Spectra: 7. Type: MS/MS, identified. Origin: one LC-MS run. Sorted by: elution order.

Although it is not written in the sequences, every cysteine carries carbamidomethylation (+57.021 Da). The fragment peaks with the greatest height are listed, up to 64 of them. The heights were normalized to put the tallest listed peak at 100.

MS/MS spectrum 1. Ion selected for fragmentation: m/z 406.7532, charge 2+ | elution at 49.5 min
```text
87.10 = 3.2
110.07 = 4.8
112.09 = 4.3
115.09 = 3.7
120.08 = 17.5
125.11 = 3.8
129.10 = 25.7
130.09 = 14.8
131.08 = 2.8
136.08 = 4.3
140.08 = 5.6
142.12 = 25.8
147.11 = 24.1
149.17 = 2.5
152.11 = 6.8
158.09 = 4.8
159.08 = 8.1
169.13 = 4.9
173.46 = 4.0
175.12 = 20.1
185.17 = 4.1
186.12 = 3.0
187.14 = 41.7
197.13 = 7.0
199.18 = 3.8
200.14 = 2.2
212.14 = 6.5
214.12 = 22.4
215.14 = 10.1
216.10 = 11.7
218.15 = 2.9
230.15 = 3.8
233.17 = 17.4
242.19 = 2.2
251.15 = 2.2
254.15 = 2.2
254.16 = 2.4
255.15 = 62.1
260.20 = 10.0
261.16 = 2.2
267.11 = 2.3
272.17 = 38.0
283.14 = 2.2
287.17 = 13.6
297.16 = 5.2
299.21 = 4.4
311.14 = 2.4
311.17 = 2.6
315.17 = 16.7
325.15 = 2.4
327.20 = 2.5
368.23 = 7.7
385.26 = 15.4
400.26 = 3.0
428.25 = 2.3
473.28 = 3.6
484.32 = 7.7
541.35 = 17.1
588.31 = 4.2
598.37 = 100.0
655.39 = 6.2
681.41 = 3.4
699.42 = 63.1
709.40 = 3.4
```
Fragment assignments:
  175.12 y1
  272.17 y2
  385.26 y3
  484.32 y4
  541.35 y5
  598.37 y6
  699.42 y7
  215.14 b2
  428.25 b5
  158.09 y1-NH3
  254.16 y2-H2O
  255.15 y2-NH3
  368.23 y3-NH3
  681.41 y7-H2O
  197.13 b2-H2O
  254.15 b3-H2O
  311.17 b4-H2O
  187.14 a2
  400.26 a5
  131.08 internal-TG-CO
  159.08 internal-TG
  214.12 internal-GGV
  216.10 internal-TGG
  315.17 internal-TGGV
  327.20 internal-GGVI
  112.09 imm. R-NH3
ID: ITGGVIPR
How sure: near certain, 99%
Matched intensity: 65%
Bonds covered: 7 of 7
Taxon: Fusobacterium nucleatum
Residues whose order the peaks leave open: none

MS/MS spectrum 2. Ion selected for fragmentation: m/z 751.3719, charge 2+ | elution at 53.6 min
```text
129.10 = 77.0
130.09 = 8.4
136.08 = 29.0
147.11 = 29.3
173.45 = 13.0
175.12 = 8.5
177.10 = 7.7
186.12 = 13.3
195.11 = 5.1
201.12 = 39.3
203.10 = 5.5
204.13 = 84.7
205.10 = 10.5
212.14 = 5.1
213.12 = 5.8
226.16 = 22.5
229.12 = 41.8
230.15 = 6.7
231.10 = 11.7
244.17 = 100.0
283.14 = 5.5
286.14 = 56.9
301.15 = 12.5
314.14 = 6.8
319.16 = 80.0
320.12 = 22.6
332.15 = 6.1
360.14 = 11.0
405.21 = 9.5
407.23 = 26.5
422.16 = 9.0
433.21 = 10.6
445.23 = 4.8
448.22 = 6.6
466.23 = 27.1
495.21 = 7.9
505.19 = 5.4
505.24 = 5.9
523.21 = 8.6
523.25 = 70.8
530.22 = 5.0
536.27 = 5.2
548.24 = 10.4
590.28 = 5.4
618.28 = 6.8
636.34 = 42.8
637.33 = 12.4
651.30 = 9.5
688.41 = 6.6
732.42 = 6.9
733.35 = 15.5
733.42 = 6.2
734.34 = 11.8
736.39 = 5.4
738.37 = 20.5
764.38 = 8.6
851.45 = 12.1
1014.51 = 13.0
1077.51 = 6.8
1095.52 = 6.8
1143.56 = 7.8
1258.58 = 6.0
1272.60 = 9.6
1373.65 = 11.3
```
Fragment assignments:
  147.11 y1
  244.17 y2
  407.23 y3
  536.27 y4
  738.37 y6
  851.45 y7
  1014.51 y8
  1143.56 y9
  1272.60 y10
  1373.65 y11
  230.15 b2
  651.30 b5
  764.38 b6
  1095.52 b9
  1258.58 b10
  129.10 y1-H2O
  130.09 y1-NH3
  226.16 y2-H2O
  212.14 b2-H2O
  213.12 b2-NH3
  1077.51 b9-H2O
  736.39 a6
  314.14 internal-TTE-H2O
  332.15 internal-TTE
  360.14 internal-TEE
  422.16 internal-EEY
  445.23 internal-ITTE
  495.21 internal-TTEY
  523.21 internal-TEEY
  136.08 imm. Y
ID: KTEEYITTEYPK
How sure: near certain, 99%
Matched intensity: 42%
Bonds covered: 10 of 11
Taxon: Fusobacterium nucleatum
Residues whose order the peaks leave open: none

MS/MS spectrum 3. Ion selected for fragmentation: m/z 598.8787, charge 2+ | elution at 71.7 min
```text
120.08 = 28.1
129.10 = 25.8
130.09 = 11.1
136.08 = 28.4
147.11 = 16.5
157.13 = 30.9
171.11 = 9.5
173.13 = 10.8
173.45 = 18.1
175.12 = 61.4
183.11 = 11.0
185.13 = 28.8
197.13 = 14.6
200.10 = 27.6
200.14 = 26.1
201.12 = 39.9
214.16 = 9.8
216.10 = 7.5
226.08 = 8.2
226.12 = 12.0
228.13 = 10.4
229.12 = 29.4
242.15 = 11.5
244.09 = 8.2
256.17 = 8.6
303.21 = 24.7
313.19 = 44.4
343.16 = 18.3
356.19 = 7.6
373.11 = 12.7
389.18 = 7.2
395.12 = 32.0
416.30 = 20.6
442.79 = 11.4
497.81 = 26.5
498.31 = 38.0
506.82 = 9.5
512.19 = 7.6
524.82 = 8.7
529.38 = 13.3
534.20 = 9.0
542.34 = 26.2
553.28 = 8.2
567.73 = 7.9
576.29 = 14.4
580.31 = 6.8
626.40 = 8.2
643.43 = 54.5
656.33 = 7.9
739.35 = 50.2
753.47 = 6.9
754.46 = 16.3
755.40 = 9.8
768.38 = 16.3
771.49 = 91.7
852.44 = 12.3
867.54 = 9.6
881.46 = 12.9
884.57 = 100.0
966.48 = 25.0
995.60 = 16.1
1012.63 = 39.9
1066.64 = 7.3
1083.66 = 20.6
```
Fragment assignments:
  175.12 y1
  303.21 y2
  416.30 y3
  529.38 y4
  643.43 y5
  771.49 y6
  884.57 y7
  442.79 y7 2+
  1012.63 y8
  506.82 y8 2+
  1083.66 y9
  542.34 y9 2+
  185.13 b2
  313.19 b3
  626.40 y5-NH3
  754.46 y6-NH3
  867.54 y7-NH3
  995.60 y8-NH3
  498.31 y8-NH3 2+
  1066.64 y9-NH3
  157.13 a2
  200.10 internal-AQ
  200.14 internal-NL-CO
  214.16 internal-QL-CO
  228.13 internal-NL
  242.15 internal-QL
  356.19 internal-LQN
ID: IAQLQNLIKR
How sure: near certain, 99%
Matched intensity: 57%
Bonds covered: 9 of 9
Taxon: Fusobacterium nucleatum
Residues whose order the peaks leave open: none

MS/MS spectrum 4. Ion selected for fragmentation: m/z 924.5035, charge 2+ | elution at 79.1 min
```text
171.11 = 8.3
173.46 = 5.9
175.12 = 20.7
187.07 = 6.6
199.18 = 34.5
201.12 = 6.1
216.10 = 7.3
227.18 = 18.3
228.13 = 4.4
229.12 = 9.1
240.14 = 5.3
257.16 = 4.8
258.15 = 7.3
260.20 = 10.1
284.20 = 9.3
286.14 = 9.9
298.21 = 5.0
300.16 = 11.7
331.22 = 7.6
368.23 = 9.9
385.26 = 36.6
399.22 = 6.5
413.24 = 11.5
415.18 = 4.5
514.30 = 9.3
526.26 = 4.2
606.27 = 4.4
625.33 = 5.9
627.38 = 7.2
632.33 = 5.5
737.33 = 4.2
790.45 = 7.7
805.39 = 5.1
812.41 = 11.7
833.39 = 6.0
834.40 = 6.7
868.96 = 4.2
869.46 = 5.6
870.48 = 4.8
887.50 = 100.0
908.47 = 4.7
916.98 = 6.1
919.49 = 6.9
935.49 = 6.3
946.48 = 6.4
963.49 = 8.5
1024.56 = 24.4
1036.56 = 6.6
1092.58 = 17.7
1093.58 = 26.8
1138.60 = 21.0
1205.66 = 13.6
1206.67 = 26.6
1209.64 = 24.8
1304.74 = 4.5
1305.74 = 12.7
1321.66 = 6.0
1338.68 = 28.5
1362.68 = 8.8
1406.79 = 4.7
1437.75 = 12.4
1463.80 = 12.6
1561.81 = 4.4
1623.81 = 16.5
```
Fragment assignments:
  260.20 y2
  1092.58 y10
  1205.66 y11
  1304.74 y12
  171.11 b2
  258.15 b3
  870.48 b10
  240.14 b3-H2O
  526.26 b6-H2O
  625.33 b7-H2O
ID: LGSQGTVLGGGRYDNLLK
How sure: very likely, 90%
Matched intensity: 11%
Bonds covered: 7 of 17
Taxon: Fusobacterium nucleatum
Residues whose order the peaks leave open: L1-G2, Q4-T6, G11-L16, L17-K18
Likely also present: LIGEVEANHPYLEPIR, 2+, precursor 925.50. Ions: y1 175.12, b2 227.18, b3 284.20, y3 385.26, b4 413.24, y4 514.30, y5 627.38, y6 790.45, y7 887.50, b9 963.49, y8 1024.56, y9 1138.60, y10 1209.64, y11 1338.68, y12 1437.75, y14 1623.81

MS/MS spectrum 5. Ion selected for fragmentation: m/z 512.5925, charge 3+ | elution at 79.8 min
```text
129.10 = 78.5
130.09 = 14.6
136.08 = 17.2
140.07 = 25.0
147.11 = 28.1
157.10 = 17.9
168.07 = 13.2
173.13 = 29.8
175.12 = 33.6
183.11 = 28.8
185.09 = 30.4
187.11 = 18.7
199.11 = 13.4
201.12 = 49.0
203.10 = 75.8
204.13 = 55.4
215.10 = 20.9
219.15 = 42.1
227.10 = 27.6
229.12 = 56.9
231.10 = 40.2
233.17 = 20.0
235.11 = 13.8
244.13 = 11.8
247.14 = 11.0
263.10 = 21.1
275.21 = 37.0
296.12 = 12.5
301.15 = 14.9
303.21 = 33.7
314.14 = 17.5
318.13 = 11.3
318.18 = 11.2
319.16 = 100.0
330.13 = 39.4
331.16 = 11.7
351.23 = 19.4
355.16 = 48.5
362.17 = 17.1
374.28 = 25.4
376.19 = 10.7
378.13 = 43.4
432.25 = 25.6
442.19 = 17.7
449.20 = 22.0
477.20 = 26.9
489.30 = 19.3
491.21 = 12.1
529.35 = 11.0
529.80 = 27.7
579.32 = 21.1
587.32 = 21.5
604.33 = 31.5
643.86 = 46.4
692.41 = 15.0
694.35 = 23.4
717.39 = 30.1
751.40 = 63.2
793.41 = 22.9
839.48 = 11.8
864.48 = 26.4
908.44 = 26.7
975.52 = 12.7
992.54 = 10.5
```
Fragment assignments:
  147.11 y1
  275.21 y2
  374.28 y3
  489.30 y4
  604.33 y5
  751.40 y6
  864.48 y7
  992.54 y8
  231.10 b2
  318.13 b3
  129.10 y1-H2O
  130.09 y1-NH3
  975.52 y8-NH3
  203.10 a2
  296.12 internal-ESP-H2O
  314.14 internal-ESP
  330.13 internal-DDV
  355.16 internal-PEQ
  376.19 internal-IFD
  378.13 internal-FDD
  442.19 internal-SPEQ
  477.20 internal-FDDV
  491.21 internal-IFDD
ID: TESPEQIFDDVKK
How sure: near certain, 99%
Matched intensity: 40%
Bonds covered: 10 of 12
Taxon: Fusobacterium nucleatum
Residues whose order the peaks leave open: T1-E2, P4-E5

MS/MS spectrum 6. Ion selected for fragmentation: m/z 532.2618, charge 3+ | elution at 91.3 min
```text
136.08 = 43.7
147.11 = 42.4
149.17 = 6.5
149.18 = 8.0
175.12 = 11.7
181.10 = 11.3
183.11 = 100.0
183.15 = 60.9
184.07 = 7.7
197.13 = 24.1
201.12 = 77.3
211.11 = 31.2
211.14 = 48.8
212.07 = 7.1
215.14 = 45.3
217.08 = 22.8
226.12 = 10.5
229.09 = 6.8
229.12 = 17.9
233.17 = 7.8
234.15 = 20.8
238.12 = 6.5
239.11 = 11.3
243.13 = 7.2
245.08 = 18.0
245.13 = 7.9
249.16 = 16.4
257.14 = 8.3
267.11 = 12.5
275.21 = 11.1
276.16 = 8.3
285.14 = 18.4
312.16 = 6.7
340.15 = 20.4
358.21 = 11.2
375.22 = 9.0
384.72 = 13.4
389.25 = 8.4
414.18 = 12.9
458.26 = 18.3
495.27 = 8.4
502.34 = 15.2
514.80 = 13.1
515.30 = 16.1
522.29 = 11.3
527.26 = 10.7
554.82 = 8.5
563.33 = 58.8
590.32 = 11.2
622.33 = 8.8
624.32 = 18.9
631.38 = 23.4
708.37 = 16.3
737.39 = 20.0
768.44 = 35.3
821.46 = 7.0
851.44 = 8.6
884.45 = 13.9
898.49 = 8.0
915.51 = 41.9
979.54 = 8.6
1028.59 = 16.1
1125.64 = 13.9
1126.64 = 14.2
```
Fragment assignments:
  147.11 y1
  234.15 y2
  590.32 y6
  737.39 y7
  884.45 y8
  229.09 b2
  212.07 b2-NH3
ID: NNLMTHFFGEGISK
How sure: very likely, 90%
Matched intensity: 10%
Bonds covered: 6 of 13
Taxon: Fusobacterium nucleatum
Residues whose order the peaks leave open: L3-H6, G9-I12

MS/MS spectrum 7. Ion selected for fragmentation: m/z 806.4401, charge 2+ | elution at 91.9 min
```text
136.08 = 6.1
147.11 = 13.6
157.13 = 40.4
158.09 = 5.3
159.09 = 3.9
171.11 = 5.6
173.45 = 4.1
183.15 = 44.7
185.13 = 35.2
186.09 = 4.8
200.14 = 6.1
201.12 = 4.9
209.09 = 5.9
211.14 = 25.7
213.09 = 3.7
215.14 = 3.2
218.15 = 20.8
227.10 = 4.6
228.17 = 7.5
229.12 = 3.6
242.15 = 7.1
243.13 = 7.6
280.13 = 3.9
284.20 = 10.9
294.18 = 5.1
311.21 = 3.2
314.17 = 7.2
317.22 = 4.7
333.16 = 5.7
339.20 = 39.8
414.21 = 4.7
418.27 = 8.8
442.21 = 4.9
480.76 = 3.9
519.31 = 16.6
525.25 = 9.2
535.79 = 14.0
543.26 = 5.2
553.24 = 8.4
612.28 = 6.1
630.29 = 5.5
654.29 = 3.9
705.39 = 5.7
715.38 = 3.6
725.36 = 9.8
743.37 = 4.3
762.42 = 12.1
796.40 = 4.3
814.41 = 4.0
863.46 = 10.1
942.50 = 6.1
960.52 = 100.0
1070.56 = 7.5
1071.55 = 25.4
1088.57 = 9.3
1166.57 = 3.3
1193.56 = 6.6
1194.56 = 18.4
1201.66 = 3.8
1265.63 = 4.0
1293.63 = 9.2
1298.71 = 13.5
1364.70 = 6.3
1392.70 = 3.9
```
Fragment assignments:
  147.11 y1
  218.15 y2
  418.27 y4
  519.31 y5
  705.39 y6
  762.42 y7
  863.46 y8
  960.52 y9
  480.76 y9 2+
  1088.57 y10
  1201.66 y11
  1298.71 y12
  185.13 b2
  314.17 b3
  200.14 y2-H2O
  201.12 y2-NH3
  942.50 y9-H2O
  1070.56 y10-H2O
  1071.55 y10-NH3
  535.79 y10-H2O 2+
  157.13 a2
  183.15 internal-PI-CO
  209.09 internal-EP-H2O
  211.14 internal-PI
  215.14 internal-LE-CO
  227.10 internal-EP
  242.15 internal-IQ
  243.13 internal-LE
  339.20 internal-PIQ
  442.21 internal-PTGW
  543.26 internal-PTGWT
  630.29 internal-PTGWTS
  159.09 imm. W
ID: ALEPIQPTGWTSIAK
How sure: near certain, 99%
Matched intensity: 74%
Bonds covered: 12 of 14
Taxon: Fusobacterium nucleatum
Residues whose order the peaks leave open: A1-L2, S12-I13

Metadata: Sample source (organism): Fusobacterium nucleatum subsp. nucleatum ATCC 23726. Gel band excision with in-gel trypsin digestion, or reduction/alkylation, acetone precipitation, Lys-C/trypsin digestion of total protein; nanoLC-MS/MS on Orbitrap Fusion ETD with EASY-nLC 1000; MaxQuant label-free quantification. Sample details: strain: ATCC 23726; material: cells; genome: NZ_CP028109.1. Digestion protease: trypsin. Acquisition: HCD on Orbitrap Fusion.